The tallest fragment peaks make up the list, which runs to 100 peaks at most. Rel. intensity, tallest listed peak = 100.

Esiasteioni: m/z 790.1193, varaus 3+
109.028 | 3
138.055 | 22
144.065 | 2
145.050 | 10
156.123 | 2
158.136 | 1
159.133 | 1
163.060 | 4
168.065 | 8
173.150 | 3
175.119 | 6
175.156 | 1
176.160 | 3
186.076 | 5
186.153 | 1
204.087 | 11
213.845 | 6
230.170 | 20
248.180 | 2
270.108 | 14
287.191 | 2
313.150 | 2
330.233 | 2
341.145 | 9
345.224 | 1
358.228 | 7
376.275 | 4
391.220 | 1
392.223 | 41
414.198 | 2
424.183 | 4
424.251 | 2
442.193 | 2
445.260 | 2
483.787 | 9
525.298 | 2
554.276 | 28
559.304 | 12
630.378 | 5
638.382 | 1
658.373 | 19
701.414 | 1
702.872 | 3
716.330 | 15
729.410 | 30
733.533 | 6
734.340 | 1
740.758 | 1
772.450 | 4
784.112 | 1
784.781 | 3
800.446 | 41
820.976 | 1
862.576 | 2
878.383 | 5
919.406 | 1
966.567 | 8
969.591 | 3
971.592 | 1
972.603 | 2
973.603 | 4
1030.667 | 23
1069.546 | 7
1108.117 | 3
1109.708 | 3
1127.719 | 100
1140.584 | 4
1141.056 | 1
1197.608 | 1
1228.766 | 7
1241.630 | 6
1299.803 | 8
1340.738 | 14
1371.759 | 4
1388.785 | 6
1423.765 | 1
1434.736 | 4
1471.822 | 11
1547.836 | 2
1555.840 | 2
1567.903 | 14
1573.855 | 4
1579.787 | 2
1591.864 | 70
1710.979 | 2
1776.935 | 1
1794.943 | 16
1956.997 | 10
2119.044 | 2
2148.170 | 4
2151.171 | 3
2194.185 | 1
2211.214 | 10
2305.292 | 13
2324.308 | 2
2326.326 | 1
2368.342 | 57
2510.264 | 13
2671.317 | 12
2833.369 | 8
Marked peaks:
* 1127.719 = y6
* 2368.342 = p
* 800.446 = b6
* 729.410 = b5
* 1030.667 = y5
* 230.170 = cleaved tag
* 658.373 = b4
* 270.108 = int(PGD)
* 559.304 = b3
* 341.145 = int(APGD)
* 1299.803 = y8
* 358.228 = b1
* 1228.766 = y7
* 1069.546 = b9
* 1241.630 = b11
* 733.533 = y2
* 630.378 = a4
* 376.275 = y1
* 772.450 = a6
* 1140.584 = b10
* 1109.708 = y6-H2O
* 445.260 = b2
* 862.576 = y3
* 1710.979 = y13
* 442.193 = int(PGDAT)
* 330.233 = a1
* 701.414 = a5
* 784.112 = p-H2O 3+
Sequences that fit:
1) (tmt)-QSNVAAPGDATPPAEK(tmt)K(tmt): 99%
Mods: a TMT 6/10/11-plex tag on the N-terminus, a TMT 6/10/11-plex tag on K16 and a TMT 6/10/11-plex tag on K17
Chemical formula: C95[13C]12H177N24[15N]3O32
Calculated monoisotopic mass: 2367.3367 Da
Intensity explained: 46%
Backbone bonds with an ion: 13 of 16
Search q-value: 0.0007
Protein match: Serine/threonine-protein phosphatase 1 regulatory subunit 10 (PPP1R10, Q96QC0)
Species: Homo sapiens
Precursor neutral mass: 2367.336 Da

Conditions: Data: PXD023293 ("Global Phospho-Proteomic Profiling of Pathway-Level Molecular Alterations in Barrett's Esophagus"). organism=Homo sapiens. The digesting enzyme was trypsin. Analysis was carried out on Q Exactive HF-X. Charge deconvolution was applied to those fragments whose charge was readable.